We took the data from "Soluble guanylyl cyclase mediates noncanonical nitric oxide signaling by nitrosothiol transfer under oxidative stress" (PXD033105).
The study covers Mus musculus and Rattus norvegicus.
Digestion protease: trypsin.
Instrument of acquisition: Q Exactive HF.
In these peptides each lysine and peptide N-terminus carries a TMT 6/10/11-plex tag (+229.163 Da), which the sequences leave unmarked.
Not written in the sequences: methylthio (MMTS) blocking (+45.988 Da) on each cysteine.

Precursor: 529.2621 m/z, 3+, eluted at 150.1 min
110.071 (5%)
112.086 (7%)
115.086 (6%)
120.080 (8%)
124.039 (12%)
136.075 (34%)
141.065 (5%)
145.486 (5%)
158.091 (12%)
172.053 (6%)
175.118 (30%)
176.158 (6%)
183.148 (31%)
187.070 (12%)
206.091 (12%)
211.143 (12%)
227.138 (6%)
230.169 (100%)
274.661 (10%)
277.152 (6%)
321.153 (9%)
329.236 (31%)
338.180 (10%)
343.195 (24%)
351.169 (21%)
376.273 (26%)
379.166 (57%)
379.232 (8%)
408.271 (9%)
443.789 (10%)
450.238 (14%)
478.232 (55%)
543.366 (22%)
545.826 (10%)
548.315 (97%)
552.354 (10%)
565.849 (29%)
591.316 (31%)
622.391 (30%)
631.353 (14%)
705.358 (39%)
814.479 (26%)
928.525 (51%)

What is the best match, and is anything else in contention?
CVLNEGM(ox)PIYR 0.99

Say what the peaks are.
ion	m/z
tag ion	230.169
y4	548.315
b1	379.166
b2	478.232
b4	705.358
immonium Y	136.075
b3	591.316
int. PI-28	183.148
y1	175.118
a1	351.169
a2	450.238
y5-64	631.353
int. PI	211.143
int. EG	187.070
y1-17	158.091
y4^2	274.661
y2	338.180
y2-17	321.153
immonium R-17	112.086
int. IY	277.152

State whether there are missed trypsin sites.
Zero.

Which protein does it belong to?
DnaJ homolog subfamily A member 1 (Dnaja1, P63037, Mus musculus), residues 302 to 312; it is shared, with other genes numbering 1.